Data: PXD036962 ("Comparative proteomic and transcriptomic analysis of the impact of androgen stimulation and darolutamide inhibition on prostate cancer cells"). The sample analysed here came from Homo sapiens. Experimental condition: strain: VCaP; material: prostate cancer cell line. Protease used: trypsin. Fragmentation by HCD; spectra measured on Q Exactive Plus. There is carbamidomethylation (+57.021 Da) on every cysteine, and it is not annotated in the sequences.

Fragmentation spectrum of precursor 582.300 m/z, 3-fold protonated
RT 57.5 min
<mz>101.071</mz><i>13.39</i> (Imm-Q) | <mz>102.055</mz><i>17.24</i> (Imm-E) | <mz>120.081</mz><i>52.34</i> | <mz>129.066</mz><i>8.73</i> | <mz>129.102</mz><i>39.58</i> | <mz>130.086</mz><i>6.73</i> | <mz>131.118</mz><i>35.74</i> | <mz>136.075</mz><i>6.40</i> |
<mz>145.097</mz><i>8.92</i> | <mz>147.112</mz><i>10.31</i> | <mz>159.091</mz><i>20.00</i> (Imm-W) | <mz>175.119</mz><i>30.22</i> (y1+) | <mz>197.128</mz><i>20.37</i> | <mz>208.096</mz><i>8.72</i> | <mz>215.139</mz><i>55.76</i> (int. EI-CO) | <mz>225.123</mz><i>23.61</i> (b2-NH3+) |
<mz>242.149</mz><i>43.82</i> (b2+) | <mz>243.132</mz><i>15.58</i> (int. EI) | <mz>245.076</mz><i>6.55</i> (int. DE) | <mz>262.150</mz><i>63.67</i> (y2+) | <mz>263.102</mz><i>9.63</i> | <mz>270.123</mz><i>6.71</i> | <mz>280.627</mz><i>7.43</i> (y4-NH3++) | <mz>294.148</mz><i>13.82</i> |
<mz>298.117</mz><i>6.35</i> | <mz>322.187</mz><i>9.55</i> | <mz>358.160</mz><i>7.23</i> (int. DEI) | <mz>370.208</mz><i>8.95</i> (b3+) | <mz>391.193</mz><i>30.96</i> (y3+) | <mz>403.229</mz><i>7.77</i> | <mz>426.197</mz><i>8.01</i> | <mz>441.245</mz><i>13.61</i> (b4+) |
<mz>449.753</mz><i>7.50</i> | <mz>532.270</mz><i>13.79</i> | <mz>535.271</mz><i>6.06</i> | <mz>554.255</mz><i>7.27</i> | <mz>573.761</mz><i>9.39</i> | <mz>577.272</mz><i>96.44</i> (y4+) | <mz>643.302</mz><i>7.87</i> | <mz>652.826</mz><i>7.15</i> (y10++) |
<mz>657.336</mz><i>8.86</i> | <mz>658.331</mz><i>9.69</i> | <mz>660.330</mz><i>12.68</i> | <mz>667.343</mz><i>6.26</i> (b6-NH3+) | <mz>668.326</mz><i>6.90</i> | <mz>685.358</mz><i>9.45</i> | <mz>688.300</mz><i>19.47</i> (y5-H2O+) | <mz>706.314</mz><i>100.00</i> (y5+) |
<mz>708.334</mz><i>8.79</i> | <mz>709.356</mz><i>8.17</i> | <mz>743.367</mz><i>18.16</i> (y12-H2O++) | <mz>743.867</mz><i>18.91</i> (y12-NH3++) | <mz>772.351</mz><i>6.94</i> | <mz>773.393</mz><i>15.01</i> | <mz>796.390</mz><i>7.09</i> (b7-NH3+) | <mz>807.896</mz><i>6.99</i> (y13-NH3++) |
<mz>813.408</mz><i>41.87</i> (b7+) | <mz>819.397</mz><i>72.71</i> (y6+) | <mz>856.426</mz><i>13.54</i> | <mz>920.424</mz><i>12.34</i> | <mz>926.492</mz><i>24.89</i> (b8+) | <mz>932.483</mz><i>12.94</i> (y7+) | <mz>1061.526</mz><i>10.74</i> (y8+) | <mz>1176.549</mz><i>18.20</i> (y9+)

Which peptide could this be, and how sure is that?
LQQAKDEILEWESR, probability 99%

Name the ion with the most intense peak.
m/z 706.314 is y5+: the last 5 residues (EWESR), charge 1+.

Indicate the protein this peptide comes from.
Sorting nexin-1 (SNX1, Q13596), residues 446 to 459.